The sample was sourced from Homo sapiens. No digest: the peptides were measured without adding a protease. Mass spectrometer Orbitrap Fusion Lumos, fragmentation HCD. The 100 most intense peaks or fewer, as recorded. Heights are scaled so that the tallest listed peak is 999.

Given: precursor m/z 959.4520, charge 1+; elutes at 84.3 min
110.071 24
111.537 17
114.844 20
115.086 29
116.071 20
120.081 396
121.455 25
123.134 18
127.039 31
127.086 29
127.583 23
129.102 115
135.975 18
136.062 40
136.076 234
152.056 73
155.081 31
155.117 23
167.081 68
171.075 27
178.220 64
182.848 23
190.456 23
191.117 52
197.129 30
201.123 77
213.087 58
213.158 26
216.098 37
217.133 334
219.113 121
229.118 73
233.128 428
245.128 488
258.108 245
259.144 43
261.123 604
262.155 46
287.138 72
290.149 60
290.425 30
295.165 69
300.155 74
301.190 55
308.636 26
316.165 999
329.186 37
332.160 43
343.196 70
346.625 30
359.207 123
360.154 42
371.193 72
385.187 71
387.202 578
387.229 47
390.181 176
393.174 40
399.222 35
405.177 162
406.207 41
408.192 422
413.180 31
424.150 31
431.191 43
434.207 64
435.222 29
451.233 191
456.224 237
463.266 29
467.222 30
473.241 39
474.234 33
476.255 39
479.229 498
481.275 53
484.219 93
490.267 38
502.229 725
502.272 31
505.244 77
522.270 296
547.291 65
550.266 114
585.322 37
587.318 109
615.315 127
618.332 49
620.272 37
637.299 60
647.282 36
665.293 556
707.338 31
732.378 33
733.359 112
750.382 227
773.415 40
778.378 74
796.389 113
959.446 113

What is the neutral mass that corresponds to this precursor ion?
From (m/z − 1.00728) × 1 we get 958.445 Da.

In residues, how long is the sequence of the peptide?
It contains 8 residues.

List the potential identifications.
1. YPFAADLY, 0.99

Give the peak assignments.
316.165 internal-PFA
502.229 internal-PFAAD
261.123 b(2)
387.202 internal-PFAA
665.293 b(6)
479.229 b(4)
233.128 a(2)
408.192 b(3)
120.081 imm. F
522.270 a(5)
258.108 internal-AAD
136.076 imm. Y
750.382 a(7)
451.233 a(4)
405.177 internal-FAAD
615.315 internal-PFAADL
550.266 b(5)
959.446 prec
796.389 y(7)
300.155 internal-ADL
778.378 b(7)
371.193 internal-AADL
295.165 y(2)
290.149 internal-FAA
637.299 a(6)
647.282 b(6)-H2O

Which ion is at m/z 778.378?
Ion b(7) is the peak at m/z 778.378: the first 7 residues (YPFAADL), charge 1+.

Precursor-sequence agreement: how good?
Calc. m/z 959.4509, error +1.1 ppm.